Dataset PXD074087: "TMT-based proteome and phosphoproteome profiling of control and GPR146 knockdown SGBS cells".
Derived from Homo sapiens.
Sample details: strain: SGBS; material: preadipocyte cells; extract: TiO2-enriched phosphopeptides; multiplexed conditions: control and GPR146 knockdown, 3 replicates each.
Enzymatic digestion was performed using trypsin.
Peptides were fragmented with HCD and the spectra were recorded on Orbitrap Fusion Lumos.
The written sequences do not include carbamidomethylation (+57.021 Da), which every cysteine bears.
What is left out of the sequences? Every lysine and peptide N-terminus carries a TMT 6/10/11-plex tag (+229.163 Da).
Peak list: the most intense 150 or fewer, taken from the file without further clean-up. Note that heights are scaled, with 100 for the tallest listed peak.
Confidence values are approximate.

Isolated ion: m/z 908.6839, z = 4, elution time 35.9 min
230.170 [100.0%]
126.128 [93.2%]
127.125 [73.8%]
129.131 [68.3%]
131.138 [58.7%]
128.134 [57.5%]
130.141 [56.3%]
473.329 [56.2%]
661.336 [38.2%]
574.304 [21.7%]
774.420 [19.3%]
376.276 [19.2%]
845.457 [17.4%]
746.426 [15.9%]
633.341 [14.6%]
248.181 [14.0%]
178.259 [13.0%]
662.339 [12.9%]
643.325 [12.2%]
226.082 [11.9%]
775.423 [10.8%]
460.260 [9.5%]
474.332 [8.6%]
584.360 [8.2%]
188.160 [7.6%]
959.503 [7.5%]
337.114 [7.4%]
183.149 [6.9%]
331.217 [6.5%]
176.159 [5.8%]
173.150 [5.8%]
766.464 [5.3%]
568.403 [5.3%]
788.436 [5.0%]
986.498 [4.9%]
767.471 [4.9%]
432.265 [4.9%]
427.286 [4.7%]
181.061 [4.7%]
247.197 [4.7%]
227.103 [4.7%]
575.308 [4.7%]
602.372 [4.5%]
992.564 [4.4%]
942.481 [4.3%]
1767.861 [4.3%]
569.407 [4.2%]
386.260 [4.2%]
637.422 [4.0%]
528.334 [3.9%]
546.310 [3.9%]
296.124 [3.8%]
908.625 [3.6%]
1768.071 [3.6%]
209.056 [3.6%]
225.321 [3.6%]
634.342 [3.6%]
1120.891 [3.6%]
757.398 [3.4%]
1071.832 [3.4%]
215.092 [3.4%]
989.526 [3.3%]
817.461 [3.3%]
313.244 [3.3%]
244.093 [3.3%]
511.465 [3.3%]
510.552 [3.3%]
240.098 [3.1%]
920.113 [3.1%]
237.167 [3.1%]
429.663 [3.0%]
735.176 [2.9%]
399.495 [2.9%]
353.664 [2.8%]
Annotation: y1 +K 376.276, y2 +P 473.329, y2^2 237.167, y3 +E 602.372, y5 +GE 788.436, b1 +T 331.217, b2 +E 460.260, b3 +N 574.304, b4 +S 661.336, b5 +L 774.420, b6 +A 845.457, b7 +N 959.503, y3-18 584.360, y7-98 986.498, b4-18 643.325, b5-17 757.398, b7-17 942.481, a2 432.265, a3 546.310, a4 633.341, a5 746.426, a6 817.461, internal EN-18 226.082, internal EP 227.103, internal EN 244.093, internal PIK 568.403, whole tag 230.170, tag reporter 126.128, tag reporter 127.125, tag reporter 128.134, tag reporter 129.131, tag reporter 130.141, tag reporter 131.138, y2 isotope 474.332, b3 isotope 575.308, a4 isotope 634.342, b4 isotope 662.339, b5 isotope 775.423
Proposed peptide: TENSLANENQQPIKS[Phospho]EPES[Phospho]EGEEPK
Estimated probability: 99%
Runners-up: -
Theoretical neutral mass: 3630.6948 Da; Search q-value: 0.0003; Source protein: Lysine-specific demethylase 2B (KDM2B, Q8NHM5); Organism: Homo sapiens; Observed mass: 3630.706 Da; Residues the ladder does not order: E8-E20, G21-E22